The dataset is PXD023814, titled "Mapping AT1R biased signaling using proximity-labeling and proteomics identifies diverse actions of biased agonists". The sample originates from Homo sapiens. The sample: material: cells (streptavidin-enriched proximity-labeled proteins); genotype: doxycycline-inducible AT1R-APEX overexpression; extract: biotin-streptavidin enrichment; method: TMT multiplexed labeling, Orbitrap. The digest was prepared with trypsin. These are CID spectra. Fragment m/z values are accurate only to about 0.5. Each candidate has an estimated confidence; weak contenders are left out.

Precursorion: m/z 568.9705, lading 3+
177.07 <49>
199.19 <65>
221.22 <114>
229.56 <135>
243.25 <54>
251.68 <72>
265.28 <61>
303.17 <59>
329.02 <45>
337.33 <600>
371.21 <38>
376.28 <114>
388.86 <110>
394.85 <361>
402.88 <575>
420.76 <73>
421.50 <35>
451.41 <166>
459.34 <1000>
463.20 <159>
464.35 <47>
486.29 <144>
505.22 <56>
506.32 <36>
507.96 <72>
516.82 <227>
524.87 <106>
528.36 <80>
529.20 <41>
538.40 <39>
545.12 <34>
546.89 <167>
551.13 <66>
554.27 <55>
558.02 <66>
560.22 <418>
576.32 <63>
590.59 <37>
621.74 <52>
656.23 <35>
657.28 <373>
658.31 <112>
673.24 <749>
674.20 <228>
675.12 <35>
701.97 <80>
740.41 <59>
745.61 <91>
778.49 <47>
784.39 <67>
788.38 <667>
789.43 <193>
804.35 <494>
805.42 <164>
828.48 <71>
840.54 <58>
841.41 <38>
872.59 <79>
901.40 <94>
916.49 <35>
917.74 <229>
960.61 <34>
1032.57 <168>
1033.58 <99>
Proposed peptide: [TMT6plex]-GLQEFLDPLC[Carbamidomethyl]QR - high
Mods: a TMT 6/10/11-plex tag on the N-terminus and carbamidomethylation on C10; Chemical formula: C72[13C]4H122N19[15N]O22S; Precursor mass error: +1.7 ppm; Share of listed intensity explained: 70%; Bond coverage: 8 of 11; Protein: Afadin (AFDN, P55196); Protein positions: 951-962; Observed mass: 1703.890 Da; Termini: one end was not made by the enzyme; Residues whose order the peaks leave open: G1-Q3, Q11-R12
Identified fragments:
177.07 <49> unassigned
199.19 <65> unassigned
221.22 <114> unassigned
229.56 <135> unassigned
243.25 <54> unassigned
251.68 <72> unassigned
265.28 <61> unassigned
303.17 <59> y2
329.02 <45> unassigned
337.33 <600> y5^2
371.21 <38> unassigned
376.28 <114> unassigned
388.86 <110> unassigned
394.85 <361> y6^2
402.88 <575> b5^2
420.76 <73> unassigned
421.50 <35> unassigned
451.41 <166> y7^2
459.34 <1000> b6^2
463.20 <159> y3
464.35 <47> y3 M+1
486.29 <144> unassigned
505.22 <56> unassigned
506.32 <36> unassigned
507.96 <72> unassigned
516.82 <227> b7^2
524.87 <106> y8^2
528.36 <80> b3
529.20 <41> unassigned
538.40 <39> unassigned
545.12 <34> unassigned
546.89 <167> unassigned
551.13 <66> unassigned
554.27 <55> unassigned
558.02 <66> unassigned
560.22 <418> unassigned
576.32 <63> y4
590.59 <37> unassigned
621.74 <52> unassigned
656.23 <35> unassigned
657.28 <373> b4
658.31 <112> b4 M+1
673.24 <749> y5
674.20 <228> y5 M+1
675.12 <35> unassigned
701.97 <80> unassigned
740.41 <59> unassigned
745.61 <91> unassigned
778.49 <47> unassigned
784.39 <67> unassigned
788.38 <667> y6
789.43 <193> y6 M+1
804.35 <494> b5
805.42 <164> b5 M+1
828.48 <71> unassigned
840.54 <58> unassigned
841.41 <38> unassigned
872.59 <79> unassigned
901.40 <94> y7
916.49 <35> unassigned
917.74 <229> b6
960.61 <34> unassigned
1032.57 <168> b7
1033.58 <99> b7 M+1